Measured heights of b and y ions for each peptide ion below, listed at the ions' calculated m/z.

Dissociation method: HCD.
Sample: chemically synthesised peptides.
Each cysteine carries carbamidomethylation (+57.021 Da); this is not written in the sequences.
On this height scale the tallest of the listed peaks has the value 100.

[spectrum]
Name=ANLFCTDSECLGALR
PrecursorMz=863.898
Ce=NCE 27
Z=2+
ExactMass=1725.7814
peak_mz,Abund,label
175.119,7,y1
186.087,52,b2
288.203,9,y2
299.171,67,b3
359.240,5,y3
416.262,23,y4
446.240,14,b4
529.346,7,y5
606.270,6,b5
641.282,11,y11++
689.376,16,y6
707.318,3,b6
714.816,15,y12++
771.358,11,y13++
818.419,12,y7
822.345,2,b7
828.379,1,y14++
905.451,28,y8
1020.478,33,y9
1038.420,2,b9
1121.526,64,y10
1198.450,2,b10
1281.556,100,y11
1311.534,1,b11
1428.625,45,y12
1439.593,1,b13
1541.709,5,y13

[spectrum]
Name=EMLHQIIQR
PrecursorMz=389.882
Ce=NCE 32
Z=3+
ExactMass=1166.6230
peak_mz,Abund,label
175.119,48,y1
208.634,2,y3++
303.178,100,y2
397.735,60,y6++
416.262,95,y3
454.277,8,y7++
519.797,1,y8++
529.346,39,y4
657.404,69,y5
794.463,5,y6

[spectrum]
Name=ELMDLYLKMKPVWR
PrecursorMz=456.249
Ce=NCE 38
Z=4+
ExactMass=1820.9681
peak_mz,Abund,label
175.119,18,y1
279.163,16,y4++
343.211,3,y5++
353.216,1,y8+++
361.198,18,y2
374.174,2,b3
407.571,2,y9+++
408.731,1,y6++
460.267,16,y3
472.779,23,y7++
529.321,21,y8++
557.319,100,y4
610.852,22,y9++
667.394,8,y10++
685.414,35,y5
724.908,11,y11++
816.455,57,y6
944.550,28,y7
1057.634,10,y8
1220.697,2,y9

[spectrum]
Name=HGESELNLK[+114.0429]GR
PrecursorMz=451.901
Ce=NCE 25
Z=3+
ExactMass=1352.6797
peak_mz,Abund,label
175.119,4,y1
195.088,4,b2
232.140,50,y2
237.643,3,y3++
270.606,2,b5++
294.185,20,y4++
324.130,5,b3
327.148,4,b6++
351.206,9,y5++
384.170,6,b7++
407.748,3,y6++
411.162,7,b4
440.712,3,b8++
474.278,95,y3
540.205,100,b5
561.781,2,b9++
587.362,54,y4
653.289,50,b6
701.405,51,y5
767.332,52,b7
814.489,2,y6
880.416,10,b8

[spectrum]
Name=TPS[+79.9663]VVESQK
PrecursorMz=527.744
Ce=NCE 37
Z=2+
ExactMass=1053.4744
peak_mz,Abund,label
147.113,89,y1
199.108,90,b2
275.171,22,y2
295.661,8,y5++
362.203,79,y3
366.106,10,b3
477.221,91,y8++
491.246,69,y4
564.243,26,b5
590.314,100,y5
689.383,46,y6
693.286,13,b6
856.381,26,y7